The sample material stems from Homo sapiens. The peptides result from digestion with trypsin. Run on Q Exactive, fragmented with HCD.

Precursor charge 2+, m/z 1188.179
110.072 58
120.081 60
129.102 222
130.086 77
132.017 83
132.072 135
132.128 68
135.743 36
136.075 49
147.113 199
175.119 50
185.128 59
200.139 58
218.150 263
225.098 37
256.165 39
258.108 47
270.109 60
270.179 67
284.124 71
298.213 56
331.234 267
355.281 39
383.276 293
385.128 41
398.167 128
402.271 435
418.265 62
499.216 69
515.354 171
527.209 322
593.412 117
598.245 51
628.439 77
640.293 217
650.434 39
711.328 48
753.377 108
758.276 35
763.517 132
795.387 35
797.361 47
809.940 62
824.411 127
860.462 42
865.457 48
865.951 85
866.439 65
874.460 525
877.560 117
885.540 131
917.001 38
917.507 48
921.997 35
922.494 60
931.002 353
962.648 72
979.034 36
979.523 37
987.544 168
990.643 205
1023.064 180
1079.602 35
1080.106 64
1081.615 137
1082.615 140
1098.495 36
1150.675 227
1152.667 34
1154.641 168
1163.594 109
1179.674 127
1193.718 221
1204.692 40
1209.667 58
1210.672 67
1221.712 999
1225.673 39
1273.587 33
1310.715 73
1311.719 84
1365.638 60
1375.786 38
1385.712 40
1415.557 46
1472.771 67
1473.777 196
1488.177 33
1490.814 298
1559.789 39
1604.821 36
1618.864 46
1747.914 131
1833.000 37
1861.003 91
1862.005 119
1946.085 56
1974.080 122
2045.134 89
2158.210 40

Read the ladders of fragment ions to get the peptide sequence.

At charge 2+, a precursor m/z of 1188.179 gives a neutral mass of 2374.343 Da.

The y series is read from the C-terminus and starts from water plus a proton (19.018):
y1 147.113: +128.095 = K
y2 218.150: +71.037 = A
y3 331.234: +113.084 = L/I
y4 402.271: +71.037 = A
y5 515.354: +113.083 = L/I
y6 628.439: +113.085 = L/I
y8 885.540: +257.101 = a gap (could be A + W, or C(+57.02) + P, or E + Q, in either order)
y ion 1154.641: +269.101 = residues not identified by this step
y ion 1225.673: +71.032 = A
y ion 1385.712: +160.039 = C(+57.02)
Gap between the last y ion and the whole peptide (MH+): 989.64 = residues not identified by this step

b ladder, read from the N-terminal end, beginning with a proton (1.007):
b ion 383.276: +382.269 = residues not identified by this step
b ion 593.412: +210.136 = a gap (could be L/I + P, in either order)
b ion 650.434: +57.022 = G
b ion 763.517: +113.083 = L/I
b ion 877.560: +114.043 = N
b ion 990.643: +113.083 = L/I
b ion 1150.675: +160.032 = C(+57.02)
b ion 1221.712: +71.037 = A
b ion 1375.786: +154.074 = a gap (could be G + P, in either order)
b ion 1490.814: +115.028 = D
b ion 1618.864: +128.050 = Q
b ion 1747.914: +129.050 = E
b ion 1861.003: +113.089 = L/I
b ion 1974.080: +113.077 = L/I
b ion 2045.134: +71.054 = A
b ion 2158.210: +113.076 = L/I
From the last b ion to the whole peptide (MH+ - H2O): 199.13 = a gap (could be A + K, in either order)

These singly charged ions give only part of the sequence: <382.269><210.136>GLNLC[Carbamidomethyl]A<154.074>DQELLALAK. Read L as L or I.

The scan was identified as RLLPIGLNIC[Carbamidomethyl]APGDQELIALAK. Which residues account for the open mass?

RLL accounts for the 382.269 gap (calc. 382.269).
PI accounts for the 210.136 gap (calc. 210.137).
PG accounts for the 154.074 gap (calc. 154.074).
The peptide's calculated mass is 2374.341 Da.

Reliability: 0.99
Explained peaks: [(129.102, "y_1-H2O"), (130.086, "y_1-NH3"), (147.113, "y_1"), (185.128, "IA internal"), (200.139, "y_2-H2O"), (218.150, "y_2"), (256.165, "ALA internal"), (258.108, "QE internal"), (270.109, "PGD internal"), (298.213, "LIA internal"), (331.234, "y_3"), (355.281, "a_3"), (383.276, "b_3"), (398.167, "PGDQ internal"), (402.271, "y_4"), (515.354, "y_5"), (527.209, "PGDQE internal"), (593.412, "b_5"), (628.439, "y_6"), (640.293, "PGDQEL internal"), (650.434, "b_6"), (763.517, "b_7"), (809.940, "b_15++"), (865.457, "b_16-H2O++"), (865.951, "b_16-NH3++"), (874.460, "b_16++"), (877.560, "b_8"), (885.540, "y_8"), (921.997, "b_17-H2O++"), (922.494, "b_17-NH3++"), (931.002, "b_17++"), (962.648, "a_9"), (979.034, "b_18-NH3++"), (987.544, "b_18++"), (990.643, "b_9"), (1023.064, "b_19++"), (1079.602, "b_20++"), (1080.106, "b_20++ isotope"), (1150.675, "b_10"), (1154.641, "y_11"), (1193.718, "a_11"), (1204.692, "b_11-NH3"), (1221.712, "b_11"), (1225.673, "y_12"), (1375.786, "b_13"), (1385.712, "y_13"), (1473.777, "b_14-NH3"), (1490.814, "b_14"), (1618.864, "b_15"), (1747.914, "b_16"), (1833.000, "a_17"), (1861.003, "b_17"), (1862.005, "b_17 isotope"), (1946.085, "a_18"), (1974.080, "b_18"), (2045.134, "b_19"), (2158.210, "b_20")]